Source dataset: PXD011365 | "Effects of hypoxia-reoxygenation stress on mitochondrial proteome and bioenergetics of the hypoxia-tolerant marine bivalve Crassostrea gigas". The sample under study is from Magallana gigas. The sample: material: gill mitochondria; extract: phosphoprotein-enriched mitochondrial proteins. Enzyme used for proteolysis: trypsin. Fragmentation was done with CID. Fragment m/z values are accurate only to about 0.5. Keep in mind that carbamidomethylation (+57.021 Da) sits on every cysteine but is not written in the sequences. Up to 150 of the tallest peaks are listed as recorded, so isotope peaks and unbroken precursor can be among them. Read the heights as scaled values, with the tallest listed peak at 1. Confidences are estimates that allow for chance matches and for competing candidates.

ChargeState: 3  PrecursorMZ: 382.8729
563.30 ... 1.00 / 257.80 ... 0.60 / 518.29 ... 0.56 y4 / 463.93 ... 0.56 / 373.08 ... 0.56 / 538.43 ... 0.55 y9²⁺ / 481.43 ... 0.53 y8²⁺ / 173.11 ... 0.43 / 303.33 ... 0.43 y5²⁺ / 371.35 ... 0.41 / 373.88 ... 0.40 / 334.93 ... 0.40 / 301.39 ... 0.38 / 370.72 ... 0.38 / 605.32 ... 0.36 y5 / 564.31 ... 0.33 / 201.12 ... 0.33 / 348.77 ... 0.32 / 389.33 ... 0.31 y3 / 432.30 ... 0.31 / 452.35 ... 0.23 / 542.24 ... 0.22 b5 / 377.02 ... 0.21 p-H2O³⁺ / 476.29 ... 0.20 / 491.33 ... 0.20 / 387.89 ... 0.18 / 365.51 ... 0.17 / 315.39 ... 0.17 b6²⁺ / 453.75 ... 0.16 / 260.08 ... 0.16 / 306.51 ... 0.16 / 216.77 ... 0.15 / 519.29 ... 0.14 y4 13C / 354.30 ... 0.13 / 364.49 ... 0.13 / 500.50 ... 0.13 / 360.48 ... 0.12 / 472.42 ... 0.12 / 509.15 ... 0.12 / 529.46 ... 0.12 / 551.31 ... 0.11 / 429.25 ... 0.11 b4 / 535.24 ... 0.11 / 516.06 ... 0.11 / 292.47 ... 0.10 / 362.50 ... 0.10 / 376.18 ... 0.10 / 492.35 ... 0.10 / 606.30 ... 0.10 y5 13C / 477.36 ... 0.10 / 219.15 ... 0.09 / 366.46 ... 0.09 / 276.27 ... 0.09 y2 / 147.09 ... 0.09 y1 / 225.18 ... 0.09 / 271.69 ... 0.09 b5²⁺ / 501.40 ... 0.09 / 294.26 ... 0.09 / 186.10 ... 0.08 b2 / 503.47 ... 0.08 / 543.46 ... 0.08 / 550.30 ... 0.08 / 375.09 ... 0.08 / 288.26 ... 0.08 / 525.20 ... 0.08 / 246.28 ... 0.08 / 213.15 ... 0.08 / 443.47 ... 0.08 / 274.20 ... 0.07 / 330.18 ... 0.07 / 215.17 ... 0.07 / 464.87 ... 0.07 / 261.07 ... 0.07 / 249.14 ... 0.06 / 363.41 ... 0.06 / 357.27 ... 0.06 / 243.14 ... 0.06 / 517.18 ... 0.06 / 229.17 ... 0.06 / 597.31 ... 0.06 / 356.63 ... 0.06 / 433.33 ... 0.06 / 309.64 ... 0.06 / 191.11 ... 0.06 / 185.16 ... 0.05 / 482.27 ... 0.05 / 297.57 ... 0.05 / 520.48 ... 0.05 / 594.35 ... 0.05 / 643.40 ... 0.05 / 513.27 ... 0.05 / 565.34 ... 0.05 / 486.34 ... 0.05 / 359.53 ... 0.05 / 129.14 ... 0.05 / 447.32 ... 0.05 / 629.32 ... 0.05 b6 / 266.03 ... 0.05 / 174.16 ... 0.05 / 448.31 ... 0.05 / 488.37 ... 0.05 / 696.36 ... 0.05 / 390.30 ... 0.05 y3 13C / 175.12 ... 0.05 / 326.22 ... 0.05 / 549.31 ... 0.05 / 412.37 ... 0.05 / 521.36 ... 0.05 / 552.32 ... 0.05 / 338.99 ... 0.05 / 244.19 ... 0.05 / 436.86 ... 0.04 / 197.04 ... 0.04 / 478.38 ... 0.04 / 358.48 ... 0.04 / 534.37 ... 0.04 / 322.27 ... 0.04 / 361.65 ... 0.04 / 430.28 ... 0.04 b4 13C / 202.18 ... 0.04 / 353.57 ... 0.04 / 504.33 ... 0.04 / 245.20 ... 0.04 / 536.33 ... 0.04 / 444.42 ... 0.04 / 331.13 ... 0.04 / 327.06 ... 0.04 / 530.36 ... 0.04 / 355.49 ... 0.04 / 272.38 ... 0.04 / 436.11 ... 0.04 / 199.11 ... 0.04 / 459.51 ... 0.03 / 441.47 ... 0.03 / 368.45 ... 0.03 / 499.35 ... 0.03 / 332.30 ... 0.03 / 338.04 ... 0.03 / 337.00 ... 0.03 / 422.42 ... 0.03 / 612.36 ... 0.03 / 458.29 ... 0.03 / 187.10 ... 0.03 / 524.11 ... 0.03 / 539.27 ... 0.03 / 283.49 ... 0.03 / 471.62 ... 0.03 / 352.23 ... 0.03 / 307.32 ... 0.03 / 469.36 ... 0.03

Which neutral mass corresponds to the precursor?
1145.597 Da, i.e. (m/z − 1.00728) × 3.

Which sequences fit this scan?
ANKDISELEK, probability 98%

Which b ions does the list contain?
b2, b4, b5 and b6.

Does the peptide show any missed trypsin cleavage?
Uncut after K3; total 1.

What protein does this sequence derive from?
Uncharacterized protein (A0A8W8K7S6), residues 35 to 44.